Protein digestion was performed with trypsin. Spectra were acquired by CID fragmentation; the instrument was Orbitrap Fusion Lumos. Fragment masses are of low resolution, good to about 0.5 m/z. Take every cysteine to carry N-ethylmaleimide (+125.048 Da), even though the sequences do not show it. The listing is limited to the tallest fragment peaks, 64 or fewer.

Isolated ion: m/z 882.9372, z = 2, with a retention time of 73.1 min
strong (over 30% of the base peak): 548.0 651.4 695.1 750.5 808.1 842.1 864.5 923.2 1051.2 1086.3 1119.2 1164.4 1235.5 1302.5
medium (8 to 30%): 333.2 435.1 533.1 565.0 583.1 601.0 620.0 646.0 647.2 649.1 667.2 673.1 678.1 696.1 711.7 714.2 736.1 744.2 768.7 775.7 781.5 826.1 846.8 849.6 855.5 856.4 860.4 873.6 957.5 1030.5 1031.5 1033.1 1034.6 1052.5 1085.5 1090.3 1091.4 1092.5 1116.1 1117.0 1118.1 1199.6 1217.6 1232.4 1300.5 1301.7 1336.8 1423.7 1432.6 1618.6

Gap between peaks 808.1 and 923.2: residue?
The difference is 115.1, which corresponds to aspartate (D), residue mass 115.0.

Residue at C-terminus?
Lysine [K].

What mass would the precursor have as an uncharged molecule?
That works out to 1763.860 Da: (m/z − 1.00728) × 2.

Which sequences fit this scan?
1. EVISTAIQDIM(+15.99)SGAGEK | 0.99

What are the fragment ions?
548.0 -> y6 | 583.1 -> b6-H2O | 601.0 -> b6 | 678.1 -> y7-NH3 | 695.1 -> y7 | 714.2 -> b7 | 768.7 -> y15++ | 808.1 -> y8 | 873.6 -> p-H2O++ | 923.2 -> y9 | 1051.2 -> y10 | 1164.4 -> y11 | 1235.5 -> y12 | 1432.6 -> b14 | 1618.6 -> b16

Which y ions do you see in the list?
y6, y7, y8, y9, y10, y11, y12 and y15.